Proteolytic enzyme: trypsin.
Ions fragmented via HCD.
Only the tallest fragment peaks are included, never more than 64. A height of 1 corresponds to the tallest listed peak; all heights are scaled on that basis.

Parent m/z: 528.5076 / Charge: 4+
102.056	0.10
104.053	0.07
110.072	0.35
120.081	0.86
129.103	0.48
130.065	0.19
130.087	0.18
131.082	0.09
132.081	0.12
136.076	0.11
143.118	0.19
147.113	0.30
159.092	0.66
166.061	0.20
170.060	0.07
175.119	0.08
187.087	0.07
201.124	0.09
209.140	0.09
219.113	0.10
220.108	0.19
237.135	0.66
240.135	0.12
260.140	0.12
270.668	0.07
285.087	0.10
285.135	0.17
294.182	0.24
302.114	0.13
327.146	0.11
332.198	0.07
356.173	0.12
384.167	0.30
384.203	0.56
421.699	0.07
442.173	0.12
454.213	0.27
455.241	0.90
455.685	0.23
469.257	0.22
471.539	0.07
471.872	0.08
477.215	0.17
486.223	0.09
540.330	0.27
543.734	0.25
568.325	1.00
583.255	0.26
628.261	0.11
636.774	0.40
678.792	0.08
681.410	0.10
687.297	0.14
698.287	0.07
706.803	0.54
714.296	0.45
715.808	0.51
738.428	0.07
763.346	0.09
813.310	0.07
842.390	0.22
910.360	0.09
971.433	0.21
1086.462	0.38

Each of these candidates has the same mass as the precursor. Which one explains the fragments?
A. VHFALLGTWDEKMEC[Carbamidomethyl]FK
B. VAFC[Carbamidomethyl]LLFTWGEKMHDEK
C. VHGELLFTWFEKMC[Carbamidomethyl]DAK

A: VHFALLGTWDEKMEC[Carbamidomethyl]FK.

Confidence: very strong, 99%
What each peak is: [(147.113, "y1"), (294.182, "y2"), (454.213, "y3"), (583.255, "y4"), (714.296, "y5"), (842.390, "y6"), (421.699, "y6++"), (971.433, "y7"), (486.223, "y7++"), (1086.462, "y8"), (543.734, "y8++"), (636.774, "y9++"), (687.297, "y10++"), (715.808, "y11++"), (237.135, "b2"), (384.203, "b3"), (455.241, "b4"), (568.325, "b5"), (681.410, "b6"), (738.428, "b7"), (129.103, "y1-H2O"), (130.087, "y1-NH3"), (477.215, "y7-H2O++"), (628.261, "y9-NH3++"), (706.803, "y11-H2O++"), (763.346, "y12-H2O++"), (209.140, "a2"), (540.330, "a5"), (219.113, "int. FA"), (285.135, "int. HF"), (302.114, "int. WD"), (332.198, "int. FAL"), (356.173, "int. HFA"), (469.257, "int. HFAL"), (102.056, "E immonium"), (104.053, "M immonium"), (110.072, "H immonium"), (120.081, "F immonium"), (159.092, "W immonium")]